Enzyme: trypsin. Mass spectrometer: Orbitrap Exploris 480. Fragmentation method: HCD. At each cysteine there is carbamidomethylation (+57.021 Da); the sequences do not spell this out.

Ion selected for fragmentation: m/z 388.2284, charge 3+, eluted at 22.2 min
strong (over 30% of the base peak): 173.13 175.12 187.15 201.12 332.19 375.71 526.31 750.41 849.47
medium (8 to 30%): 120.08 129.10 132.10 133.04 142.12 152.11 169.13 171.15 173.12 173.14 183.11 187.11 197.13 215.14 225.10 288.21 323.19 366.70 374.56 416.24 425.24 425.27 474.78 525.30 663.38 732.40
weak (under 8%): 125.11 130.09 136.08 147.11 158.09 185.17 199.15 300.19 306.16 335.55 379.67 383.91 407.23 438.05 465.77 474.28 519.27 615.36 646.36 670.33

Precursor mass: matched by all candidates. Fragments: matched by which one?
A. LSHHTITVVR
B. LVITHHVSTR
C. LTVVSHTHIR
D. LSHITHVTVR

(C)
Matched ions (b and y): 3 for A, 2 for B, 13 for C and 3 for D.

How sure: 99%
Labelled peaks: 158.09 -> y1-NH3 | 171.15 -> int(VV-CO) | 173.13 -> int(TV-CO) | 175.12 -> y1 | 183.11 -> int(TV-H2O) | 187.11 -> int(VS) | 187.15 -> a2 | 197.13 -> b2-H2O | 199.15 -> int(VV) | 201.12 -> int(TV) | 215.14 -> b2 | 225.10 -> int(SH) | 288.21 -> y2 | 300.19 -> int(TVV) | 323.19 -> y5-H2O++ | 332.19 -> y5++ | 366.70 -> y6-H2O++ | 375.71 -> y6++ | 416.24 -> y7-H2O++ | 425.24 -> y7++ | 425.27 -> y3 | 465.77 -> y8-H2O++ | 474.78 -> y8++ | 525.30 -> y9++ | 526.31 -> y4 | 663.38 -> y5 | 732.40 -> y6-H2O | 750.41 -> y6 | 849.47 -> y7